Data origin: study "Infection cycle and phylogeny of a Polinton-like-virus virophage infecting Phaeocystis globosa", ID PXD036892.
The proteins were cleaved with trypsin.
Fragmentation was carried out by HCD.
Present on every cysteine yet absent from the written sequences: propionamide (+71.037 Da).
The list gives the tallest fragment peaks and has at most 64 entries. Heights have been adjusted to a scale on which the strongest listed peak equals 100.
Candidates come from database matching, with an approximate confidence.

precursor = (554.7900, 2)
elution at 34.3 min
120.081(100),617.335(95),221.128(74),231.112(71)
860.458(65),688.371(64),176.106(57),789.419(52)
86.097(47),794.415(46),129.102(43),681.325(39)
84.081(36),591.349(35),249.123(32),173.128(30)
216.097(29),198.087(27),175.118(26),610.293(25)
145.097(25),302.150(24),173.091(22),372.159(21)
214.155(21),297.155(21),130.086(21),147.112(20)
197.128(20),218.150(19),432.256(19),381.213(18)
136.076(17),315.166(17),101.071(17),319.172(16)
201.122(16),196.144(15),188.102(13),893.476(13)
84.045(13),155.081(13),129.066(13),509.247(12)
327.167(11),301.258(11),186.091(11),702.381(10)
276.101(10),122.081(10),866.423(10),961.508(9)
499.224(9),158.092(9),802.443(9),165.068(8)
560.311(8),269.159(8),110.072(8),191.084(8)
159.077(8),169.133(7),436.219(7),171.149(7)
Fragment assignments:
mz,ion
120.08,imm. F
617.34,y6
221.13,a2
231.11,b2-18
860.46,y9
688.37,y7
789.42,y8
86.10,imm. L/I
249.12,b2
173.13,internal LS-28
175.12,y1
145.10,internal TA-28
302.15,b3-18
173.09,internal TA
432.26,y4
101.07,imm. Q
319.17,y3
201.12,internal LS
84.05,imm. Q-17
155.08,internal TA-18
129.07,internal AG
961.51,y10
158.09,y1-17
560.31,y5
Call: FTATAGQLSGR, secure, 99%
PTMs: none
Theoretical neutral mass: 1107.5673 Da
Intensity explained: 54%
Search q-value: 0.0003
Neutral mass: 1107.565 Da